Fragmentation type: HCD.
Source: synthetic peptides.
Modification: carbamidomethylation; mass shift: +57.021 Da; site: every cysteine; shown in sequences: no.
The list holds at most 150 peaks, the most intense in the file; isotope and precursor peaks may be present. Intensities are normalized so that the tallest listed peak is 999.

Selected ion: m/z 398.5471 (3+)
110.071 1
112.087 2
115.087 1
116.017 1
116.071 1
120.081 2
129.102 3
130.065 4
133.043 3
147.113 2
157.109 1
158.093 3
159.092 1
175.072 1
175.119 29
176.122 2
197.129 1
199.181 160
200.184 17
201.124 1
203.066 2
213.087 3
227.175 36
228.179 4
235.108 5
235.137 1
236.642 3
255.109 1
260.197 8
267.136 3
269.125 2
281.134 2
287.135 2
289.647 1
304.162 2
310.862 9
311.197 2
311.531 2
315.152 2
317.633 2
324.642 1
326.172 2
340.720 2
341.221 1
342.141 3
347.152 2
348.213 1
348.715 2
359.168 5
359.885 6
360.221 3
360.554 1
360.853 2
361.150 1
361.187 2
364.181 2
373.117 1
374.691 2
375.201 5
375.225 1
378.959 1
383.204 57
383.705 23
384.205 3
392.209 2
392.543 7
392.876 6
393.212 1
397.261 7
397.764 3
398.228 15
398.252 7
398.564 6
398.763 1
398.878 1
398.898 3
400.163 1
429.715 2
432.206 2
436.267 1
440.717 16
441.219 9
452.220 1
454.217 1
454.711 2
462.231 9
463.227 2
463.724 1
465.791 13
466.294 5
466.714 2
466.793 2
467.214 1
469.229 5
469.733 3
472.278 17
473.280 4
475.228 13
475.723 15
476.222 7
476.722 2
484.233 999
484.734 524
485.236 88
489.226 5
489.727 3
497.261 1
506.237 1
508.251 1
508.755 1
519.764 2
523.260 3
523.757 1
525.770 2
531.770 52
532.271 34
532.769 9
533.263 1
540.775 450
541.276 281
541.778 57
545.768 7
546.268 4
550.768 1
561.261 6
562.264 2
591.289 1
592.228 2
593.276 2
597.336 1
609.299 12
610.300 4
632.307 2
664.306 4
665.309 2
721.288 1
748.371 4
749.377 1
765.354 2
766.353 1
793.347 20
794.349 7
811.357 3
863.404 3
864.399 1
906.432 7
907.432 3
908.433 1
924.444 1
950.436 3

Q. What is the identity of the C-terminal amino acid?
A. The residue is arginine (R).

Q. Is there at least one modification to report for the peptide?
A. Modifications to report: none.

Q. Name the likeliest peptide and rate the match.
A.
#1 LLSDRFSAER | 0.99

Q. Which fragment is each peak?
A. 175.119 [y1] | 304.162 [y2] | 375.201 [y3] | 462.231 [y4] | 609.299 [y5] | 383.204 [y6++] | 440.717 [y7++] | 484.233 [y8++] | 540.775 [y9++] | 360.853 [y9+++] | 227.175 [b2] | 157.109 [y1-H2O] | 158.093 [y1-NH3] | 287.135 [y2-NH3] | 591.289 [y5-H2O] | 748.371 [y6-NH3] | 374.691 [y6-NH3++] | 863.404 [y7-NH3] | 432.206 [y7-NH3++] | 950.436 [y8-NH3] | 475.228 [y8-H2O++] | 475.723 [y8-NH3++] | 531.770 [y9-H2O++] | 199.181 [a2] | 392.543 [parent-H2O+++] | 175.072 [SD-CO internal] | 201.124 [LS internal] | 203.066 [SD internal] | 235.108 [FS internal] | 359.168 [SDR internal] | 506.237 [SDRF internal] | 112.087 [imm. R-NH3] | 120.081 [imm. F] | 176.122 [y1 M+1] | 200.184 [a2 M+1] | 228.179 [b2 M+1] | 361.187 [y9+++ M+1] | 383.705 [y6++ M+1] | 384.205 [y6++ M+2] | 392.876 [parent-H2O+++ M+1] | 393.212 [parent-H2O+++ M+2] | 441.219 [y7++ M+1] | 476.222 [y8-NH3++ M+1] | 476.722 [y8-NH3++ M+2] | 484.734 [y8++ M+1] | 485.236 [y8++ M+2] | 532.271 [y9-H2O++ M+1] | 532.769 [y9-H2O++ M+2] | 541.276 [y9++ M+1] | 541.778 [y9++ M+2] | 610.300 [y5 M+1] | 749.377 [y6-NH3 M+1]